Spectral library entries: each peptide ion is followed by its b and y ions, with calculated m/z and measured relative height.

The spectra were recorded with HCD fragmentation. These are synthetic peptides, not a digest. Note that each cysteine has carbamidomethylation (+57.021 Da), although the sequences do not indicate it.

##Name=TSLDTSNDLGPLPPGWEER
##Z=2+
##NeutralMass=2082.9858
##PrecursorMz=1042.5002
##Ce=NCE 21
|ProductMz|Height|Ion|
|:---|:---|:---|
|175.119|3|y1|
|189.087|1|b2|
|302.171|1|b3|
|304.162|3|y2|
|417.198|2|b4|
|433.204|5|y3|
|518.246|2|b5|
|605.278|1|b6|
|619.283|2|y4|
|676.305|2|y5|
|719.321|2|b7|
|740.365|1|y13++|
|773.358|8|y6|
|834.348|7|b8|
|870.410|100|y7|
|891.918|1|y16++|
|947.432|13|b9|
|983.495|1|y8|
|1004.453|6|b10|
|1080.547|15|y9|
|1101.506|1|b11|
|1137.569|25|y10|
|1214.590|31|b12|
|1250.653|5|y11|
|1311.643|2|b13|
|1365.680|3|y12|
|1408.695|1|b14|
|1465.717|1|b15|
|1479.723|1|y13|
|1566.755|2|y14|
|1651.796|1|b16|
|1667.802|1|y15|
|1780.839|1|b17|
|1782.829|1|y16|
END

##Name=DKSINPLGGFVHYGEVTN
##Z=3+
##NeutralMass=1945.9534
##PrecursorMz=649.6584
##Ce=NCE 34
|ProductMz|Height|Ion|
|:---|:---|:---|
|133.061|100|y1|
|234.108|29|y2|
|244.129|20|b2|
|279.648|9|b5++|
|328.174|15|b6++|
|331.161|12|b3|
|333.177|2|y3|
|384.716|1|b7++|
|413.227|2|b8++|
|444.245|13|b4|
|515.272|2|b10++|
|558.288|78|b5|
|633.336|18|b12++|
|655.341|16|b6|
|714.867|8|b13++|
|743.378|8|b14++|
|752.365|2|y14++|
|768.425|7|b7|
|807.899|57|b15++|
|808.907|12|y15++|
|819.363|5|y7|
|825.446|3|b8|
|857.433|11|b16++|
|882.468|4|b9|
|907.957|3|b17++|
|918.432|3|y8|
|1128.605|8|b11|
|1179.543|5|y11|
|1265.664|3|b12|
END

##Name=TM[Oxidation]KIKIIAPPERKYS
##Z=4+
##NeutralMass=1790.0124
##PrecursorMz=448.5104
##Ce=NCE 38
|ProductMz|Height|Ion|
|:---|:---|:---|
|106.050|7|y1|
|199.108|1|y3++|
|249.090|11|b2|
|269.113|3|y2|
|292.824|1|y7+++|
|309.686|1|b5++|
|366.228|2|b6++|
|377.185|6|b3|
|390.206|23|y6++|
|397.208|2|y3|
|422.770|1|b7++|
|438.732|100|y7++|
|458.288|2|b8++|
|474.251|11|y8++|
|490.269|7|b4|
|530.793|1|y9++|
|553.309|5|y4|
|587.335|1|y10++|
|618.364|1|b5|
|651.382|1|y11++|
|682.352|6|y5|
|731.448|2|b6|
|779.405|70|y6|
|876.457|30|y7|
|947.495|9|y8|
|1060.579|3|y9|
|1173.663|1|y10|
END

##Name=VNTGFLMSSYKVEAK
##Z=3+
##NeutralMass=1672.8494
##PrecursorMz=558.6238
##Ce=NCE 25
|ProductMz|Height|Ion|
|:---|:---|:---|
|147.113|4|y1|
|214.119|21|b2|
|218.150|11|y2|
|315.166|5|b3|
|412.729|1|y7++|
|446.261|1|y4|
|456.245|2|y8++|
|521.766|10|y9++|
|578.308|23|y10++|
|651.842|19|y11++|
|680.352|40|y12++|
|730.876|100|y13++|
|737.419|1|y6|
|787.898|61|y14++|
|824.451|2|y7|
|911.483|11|y8|
|1042.524|9|y9|
|1155.608|4|y10|
END